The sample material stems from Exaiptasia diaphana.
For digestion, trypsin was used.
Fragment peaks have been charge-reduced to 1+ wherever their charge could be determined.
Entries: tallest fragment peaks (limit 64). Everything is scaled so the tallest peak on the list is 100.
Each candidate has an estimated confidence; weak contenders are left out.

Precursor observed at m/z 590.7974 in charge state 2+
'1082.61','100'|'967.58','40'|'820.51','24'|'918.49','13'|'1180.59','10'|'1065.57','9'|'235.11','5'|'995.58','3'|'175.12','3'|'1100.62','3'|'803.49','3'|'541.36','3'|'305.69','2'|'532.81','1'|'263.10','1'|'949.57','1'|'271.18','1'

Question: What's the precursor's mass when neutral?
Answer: 1179.580 Da, from (m/z − 1.00728) × 2.

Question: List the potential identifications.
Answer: {"DFPLS[Phospho]PLRR": "99%"}

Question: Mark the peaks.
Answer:
y1: 175.12
y4: 541.36
y4^2: 271.18
y7: 918.49
y8: 1065.57
b2: 263.10
y5-H3PO4^2: 305.69
y7-H3PO4: 820.51
y8-H3PO4: 967.58
a2: 235.11
precursor: 1180.59

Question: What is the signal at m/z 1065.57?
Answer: The signal at m/z 1065.57 corresponds to y8, namely the last 8 residues (FPLSPLRR), charge 1+.

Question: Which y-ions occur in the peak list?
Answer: y1, y4, y7 and y8.

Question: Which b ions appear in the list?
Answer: b2.

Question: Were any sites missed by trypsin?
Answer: 1, namely after R8.